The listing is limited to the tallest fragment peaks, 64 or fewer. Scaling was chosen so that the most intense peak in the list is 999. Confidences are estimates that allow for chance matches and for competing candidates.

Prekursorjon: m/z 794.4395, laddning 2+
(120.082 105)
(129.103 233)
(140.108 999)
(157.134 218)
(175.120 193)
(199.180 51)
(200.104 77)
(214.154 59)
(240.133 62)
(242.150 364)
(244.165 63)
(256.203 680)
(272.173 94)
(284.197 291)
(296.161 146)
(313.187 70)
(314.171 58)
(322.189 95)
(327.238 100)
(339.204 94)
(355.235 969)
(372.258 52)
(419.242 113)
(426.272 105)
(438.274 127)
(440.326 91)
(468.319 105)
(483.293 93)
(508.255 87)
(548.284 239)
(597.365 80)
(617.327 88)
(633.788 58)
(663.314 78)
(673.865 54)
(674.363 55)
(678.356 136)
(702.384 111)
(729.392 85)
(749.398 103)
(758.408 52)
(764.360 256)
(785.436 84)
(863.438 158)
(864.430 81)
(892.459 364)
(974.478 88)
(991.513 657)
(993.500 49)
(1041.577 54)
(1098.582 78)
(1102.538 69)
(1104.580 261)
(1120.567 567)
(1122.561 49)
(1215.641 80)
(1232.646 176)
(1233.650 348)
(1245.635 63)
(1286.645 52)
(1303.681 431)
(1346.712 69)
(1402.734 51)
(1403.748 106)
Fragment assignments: y1 at 175.120, y2 at 272.173, y3 at 419.242, y4 at 548.284, y5 at 663.314, y6 at 764.360, y7 at 892.459, y8 at 991.513, y9 at 1120.567, y10 at 1233.650, y10²⁺ at 617.327, y11²⁺ at 673.865, y12 at 1403.748, y12²⁺ at 702.384, b2 at 242.150, b3 at 355.235, b4 at 468.319, b5 at 597.365, y10-H2O at 1215.641, a1 at 157.134, a2 at 214.154, a3 at 327.238, a4 at 440.326, parent-H2O²⁺ at 785.436, GLI internal at 284.197, Imm-F at 120.082, y11²⁺ iso1 at 674.363
Proposed sequence: K(+56.03)GLIEVKTDEFPR
Assignment confidence: 90%
Elemental formula: C72H118N18O22 | Error: -1.5 ppm | Intensity explained: 53% | Bond coverage: 12 of 12 | Protein match: Acetyl-CoA acetyltransferase, cytosolic (ACAT2, Q9BWD1) | Position in protein: 211-223 | Protein's organism: Homo sapiens | Measured neutral mass: 1586.864 Da

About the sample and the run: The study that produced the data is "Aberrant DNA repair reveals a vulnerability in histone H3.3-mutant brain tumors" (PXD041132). The biological source of the sample is Homo sapiens. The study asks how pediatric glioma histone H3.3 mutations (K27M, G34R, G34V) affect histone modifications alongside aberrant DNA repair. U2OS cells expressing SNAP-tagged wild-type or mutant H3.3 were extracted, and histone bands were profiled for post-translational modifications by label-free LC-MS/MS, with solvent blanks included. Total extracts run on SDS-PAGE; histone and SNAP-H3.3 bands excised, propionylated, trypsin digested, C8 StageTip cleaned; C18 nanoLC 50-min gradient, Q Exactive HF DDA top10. Recorded for this sample: strain: U2OS; material: cells (histone gel bands from total extract). Peptides were produced with trypsin as the protease. Spectra were recorded on Q Exactive HF using HCD fragmentation.